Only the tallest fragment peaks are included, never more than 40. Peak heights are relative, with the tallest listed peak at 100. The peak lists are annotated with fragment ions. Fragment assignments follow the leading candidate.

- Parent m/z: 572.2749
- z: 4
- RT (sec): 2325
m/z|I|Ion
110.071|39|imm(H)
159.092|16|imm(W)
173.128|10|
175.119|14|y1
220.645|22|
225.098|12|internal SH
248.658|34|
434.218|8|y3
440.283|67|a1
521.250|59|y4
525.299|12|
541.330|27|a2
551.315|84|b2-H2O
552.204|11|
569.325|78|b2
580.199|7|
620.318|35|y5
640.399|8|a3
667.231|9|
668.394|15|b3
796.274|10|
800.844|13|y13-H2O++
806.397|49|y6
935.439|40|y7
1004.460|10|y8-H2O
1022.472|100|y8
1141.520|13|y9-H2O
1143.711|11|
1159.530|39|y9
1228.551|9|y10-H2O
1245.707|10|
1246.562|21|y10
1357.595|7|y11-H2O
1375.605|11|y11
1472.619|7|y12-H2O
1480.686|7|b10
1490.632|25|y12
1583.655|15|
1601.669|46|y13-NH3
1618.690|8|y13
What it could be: {"[TMTpro]-YTVQDESHSEWVSC[Carbamidomethyl]VR": 0.99}
Modified residues: a TMTpro tag on the N-terminus and carbamidomethylation on C14; Formula: C92[13C]7H149N25[15N]2O33S; Calculated monoisotopic mass: 2285.0707 Da; Matched intensity: 85%; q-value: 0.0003

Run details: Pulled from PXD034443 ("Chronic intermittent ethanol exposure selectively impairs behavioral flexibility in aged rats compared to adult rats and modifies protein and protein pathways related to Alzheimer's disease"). Derived from Rattus norvegicus. The sample: material: hippocampus; time: young adult (8 weeks old at start); tmt mix: ethanol gavage and water gavage rats; fraction: 18. Enzyme used for proteolysis: trypsin. Measurements were performed with Q Exactive HF as the instrument.